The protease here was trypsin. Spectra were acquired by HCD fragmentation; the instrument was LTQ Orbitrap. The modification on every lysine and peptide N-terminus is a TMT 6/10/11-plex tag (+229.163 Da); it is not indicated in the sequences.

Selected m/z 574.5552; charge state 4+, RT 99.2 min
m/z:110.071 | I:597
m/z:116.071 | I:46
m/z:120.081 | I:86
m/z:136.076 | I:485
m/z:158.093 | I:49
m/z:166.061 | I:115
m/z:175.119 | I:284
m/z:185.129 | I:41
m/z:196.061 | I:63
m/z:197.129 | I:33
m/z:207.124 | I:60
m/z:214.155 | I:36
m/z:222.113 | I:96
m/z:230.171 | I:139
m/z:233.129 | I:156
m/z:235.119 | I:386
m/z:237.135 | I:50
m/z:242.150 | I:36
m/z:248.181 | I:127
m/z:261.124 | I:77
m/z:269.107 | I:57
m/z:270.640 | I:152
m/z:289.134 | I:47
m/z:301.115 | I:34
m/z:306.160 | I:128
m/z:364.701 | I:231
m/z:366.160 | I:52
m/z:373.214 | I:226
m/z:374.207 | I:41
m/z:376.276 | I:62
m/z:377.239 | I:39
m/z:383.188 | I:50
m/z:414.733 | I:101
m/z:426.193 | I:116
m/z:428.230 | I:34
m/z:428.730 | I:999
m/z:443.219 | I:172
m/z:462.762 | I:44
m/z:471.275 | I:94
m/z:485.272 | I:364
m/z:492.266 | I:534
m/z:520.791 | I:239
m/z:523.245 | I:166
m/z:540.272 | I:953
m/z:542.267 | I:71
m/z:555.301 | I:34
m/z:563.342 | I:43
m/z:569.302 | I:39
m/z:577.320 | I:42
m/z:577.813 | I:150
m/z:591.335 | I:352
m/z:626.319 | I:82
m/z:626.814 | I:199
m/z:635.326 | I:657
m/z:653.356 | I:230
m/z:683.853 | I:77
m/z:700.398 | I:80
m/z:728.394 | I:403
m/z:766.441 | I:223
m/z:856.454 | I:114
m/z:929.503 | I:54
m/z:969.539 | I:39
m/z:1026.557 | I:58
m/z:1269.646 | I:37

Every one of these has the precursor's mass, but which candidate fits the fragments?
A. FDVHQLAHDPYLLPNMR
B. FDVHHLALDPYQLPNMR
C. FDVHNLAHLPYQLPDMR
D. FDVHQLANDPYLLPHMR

Choice D, FDVHQLANDPYLLPHMR. b and y ions that find a matching peak: 12 for A, 7 for B, 10 for C and 24 for D.

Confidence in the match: 0.99
Fragment annotation:
| m/z | ion |
|---|---|
| 110.07 | imm. H |
| 120.08 | imm. F |
| 136.08 | imm. Y |
| 158.09 | y1-NH3 |
| 175.12 | y1 |
| 185.13 | internal LA |
| 207.12 | internal PH-CO |
| 214.16 | internal QL-CO |
| 222.11 | y3²⁺ |
| 230.17 | intact tag |
| 233.13 | internal PY-CO |
| 235.12 | internal PH |
| 237.14 | internal VH |
| 242.15 | internal QL |
| 261.12 | internal PY |
| 269.11 | internal HM |
| 270.64 | y4²⁺ |
| 289.13 | y2-NH3 |
| 301.12 | internal AND |
| 306.16 | y2 |
| 364.70 | b4²⁺ |
| 366.16 | internal PHM |
| 374.21 | internal PYL |
| 377.24 | b1 |
| 426.19 | y3-NH3 |
| 428.73 | b5²⁺ |
| 443.22 | y3 |
| 485.27 | b6²⁺ |
| 492.27 | b2 |
| 520.79 | b7²⁺ |
| 523.25 | y4-NH3 |
| 540.27 | y4 |
| 563.34 | a3 |
| 569.30 | b8-NH3²⁺ |
| 577.81 | b8²⁺ |
| 591.34 | b3 |
| 626.32 | b9-H2O²⁺ |
| 626.81 | b9-NH3²⁺ |
| 635.33 | b9²⁺ |
| 653.36 | y5 |
| 683.85 | b10²⁺ |
| 700.40 | a4 |
| 728.39 | b4 |
| 766.44 | y6 |
| 856.45 | b5 |
| 929.50 | y7 |
| 969.54 | b6 |
| 1026.56 | y8 |
| 1269.65 | b9 |